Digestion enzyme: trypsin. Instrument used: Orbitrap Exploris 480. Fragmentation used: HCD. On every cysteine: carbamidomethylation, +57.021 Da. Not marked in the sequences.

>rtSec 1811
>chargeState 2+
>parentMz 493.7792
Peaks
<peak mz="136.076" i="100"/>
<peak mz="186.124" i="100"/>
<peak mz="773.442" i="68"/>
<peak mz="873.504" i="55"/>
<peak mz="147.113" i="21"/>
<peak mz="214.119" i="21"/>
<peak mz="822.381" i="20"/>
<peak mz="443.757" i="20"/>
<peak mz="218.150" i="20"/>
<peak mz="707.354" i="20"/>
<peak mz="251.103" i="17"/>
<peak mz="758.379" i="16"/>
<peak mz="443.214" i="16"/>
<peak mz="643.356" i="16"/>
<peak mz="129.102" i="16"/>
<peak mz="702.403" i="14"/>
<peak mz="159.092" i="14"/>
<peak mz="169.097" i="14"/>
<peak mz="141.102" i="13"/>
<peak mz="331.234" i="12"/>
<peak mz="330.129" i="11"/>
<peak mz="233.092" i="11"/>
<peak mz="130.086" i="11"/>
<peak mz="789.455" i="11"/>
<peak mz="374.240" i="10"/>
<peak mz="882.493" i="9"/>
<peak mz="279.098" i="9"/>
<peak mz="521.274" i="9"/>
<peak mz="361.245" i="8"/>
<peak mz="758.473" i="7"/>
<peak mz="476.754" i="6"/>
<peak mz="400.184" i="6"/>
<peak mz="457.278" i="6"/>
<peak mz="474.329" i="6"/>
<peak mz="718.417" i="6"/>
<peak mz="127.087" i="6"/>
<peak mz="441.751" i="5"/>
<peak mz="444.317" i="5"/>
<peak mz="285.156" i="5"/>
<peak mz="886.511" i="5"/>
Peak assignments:
* 147.11 = y1
* 218.15 = y2
* 331.23 = y3
* 444.32 = y4
* 702.40 = y6
* 773.44 = y7
* 214.12 = b2
* 285.16 = b3
* 129.10 = y1-H2O
* 130.09 = y1-NH3
* 186.12 = a2
* 330.13 = int(AEE)
* 443.21 = int(AEEI)
Call: NVAEEIIAK 99%
PTMs: none; Molecular formula: C43H75N11O15; Calculated monoisotopic mass: 985.5444 Da; Mass error: -0.6 ppm; Intensity explained: 43%; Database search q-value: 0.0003; Protein: Elongation factor G (fusA, A0AB37XEK8); Residues: 696-704
Probable second peptide in the scan: YDWM[Oxidation]GVAK (2+), giving b2 279.10, y4 374.24, y5 521.27, y6 707.35, y7 822.38